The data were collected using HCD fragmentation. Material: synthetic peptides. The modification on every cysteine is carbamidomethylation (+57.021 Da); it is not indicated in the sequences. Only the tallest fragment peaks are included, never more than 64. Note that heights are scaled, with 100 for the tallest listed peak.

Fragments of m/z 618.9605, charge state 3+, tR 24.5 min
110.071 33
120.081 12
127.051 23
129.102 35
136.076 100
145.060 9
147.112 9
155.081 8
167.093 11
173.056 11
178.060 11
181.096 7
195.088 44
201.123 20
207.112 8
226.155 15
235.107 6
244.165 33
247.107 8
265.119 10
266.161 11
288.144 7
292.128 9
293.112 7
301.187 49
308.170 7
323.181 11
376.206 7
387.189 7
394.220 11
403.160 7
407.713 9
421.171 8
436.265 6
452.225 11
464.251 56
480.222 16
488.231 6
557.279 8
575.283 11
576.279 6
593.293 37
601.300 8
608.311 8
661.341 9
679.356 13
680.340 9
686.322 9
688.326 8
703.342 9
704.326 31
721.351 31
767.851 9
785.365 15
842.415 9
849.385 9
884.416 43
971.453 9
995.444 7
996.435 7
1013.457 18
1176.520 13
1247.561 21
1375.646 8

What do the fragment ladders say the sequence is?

Precursor m/z 618.9605, charge 3+, neutral mass 1853.860 Da.

Reading the y ions from the C-terminus, with water plus a proton (19.018) as the start:
y1 147.112: +128.094 = K
y2 244.165: +97.053 = P
y3 301.187: +57.022 = G
y4 464.251: +163.064 = Y
y5 593.293: +129.042 = E
y6 721.351: +128.058 = Q
y7 884.416: +163.065 = Y
y8 1013.457: +129.041 = E
y9 1176.520: +163.063 = Y
y10 1247.561: +71.041 = A
y11 1375.646: +128.085 = K
Mass difference, last y ion to MH+: 479.22 = a stretch of undetermined residues

b series | from N-terminus | start H+ (1.007):
b2 173.056: +172.049 = possibly D + G (order not shown)
b? 480.222: +307.166 = a stretch of undetermined residues
b? 608.311: +128.089 = K
b? 679.356: +71.045 = A
b? 842.415: +163.059 = Y
b? 971.453: +129.038 = E

These singly charged ions give only part of the sequence: {172.049}{307.166}KAYEYQEYGPK.

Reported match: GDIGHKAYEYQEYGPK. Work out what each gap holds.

- GD: calculated 172.048, observed 172.049
- IGH: calculated 307.164, observed 307.166
Whole peptide: calculated 1853.858 Da, measured 1853.860.

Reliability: 0.99
Marked peaks:
| m/z | ion |
|---|---|
| 136.08 | immonium Y |
| 464.25 | y4 |
| 301.19 | y3 |
| 195.09 | internal-GH |
| 884.42 | y7 |
| 593.29 | y5 |
| 129.10 | y1-H2O |
| 110.07 | immonium H |
| 244.17 | y2 |
| 721.35 | y6 |
| 704.33 | y6-NH3 |
| 1247.56 | y10 |
| 1013.46 | y8 |
| 480.22 | b5 |
| 226.16 | y2-H2O |
| 785.37 | y13++ |
| 1176.52 | y9 |
| 679.36 | b7 |
| 323.18 | internal-GHK |
| 266.16 | internal-HK |
| 394.22 | internal-GHKA |
| 173.06 | b2 |
| 575.28 | y5-H2O |
| 167.09 | internal-GH-CO |
| 452.23 | a5 |
| 265.12 | internal-YE-CO |
| 971.45 | b9 |
| 292.13 | internal-YQ |
| 145.06 | a2 |
| 147.11 | y1 |
| 703.34 | y6-H2O |
| 661.34 | b7-H2O |
| 842.42 | b8 |
| 155.08 | internal-GP |
| 688.33 | y11++ |
| 1375.65 | y11 |
| 207.11 | internal-AY-CO |
| 608.31 | b6 |
| 421.17 | internal-EYQ |
| 288.14 | y5-H2O++ |
| 293.11 | internal-YE |
| 308.17 | internal-IGH |
| 403.16 | internal-EYQ-H2O |
| 996.44 | y8-NH3 |
| 995.44 | y8-H2O |
| 436.27 | internal-IGHK |
| 235.11 | internal-AY |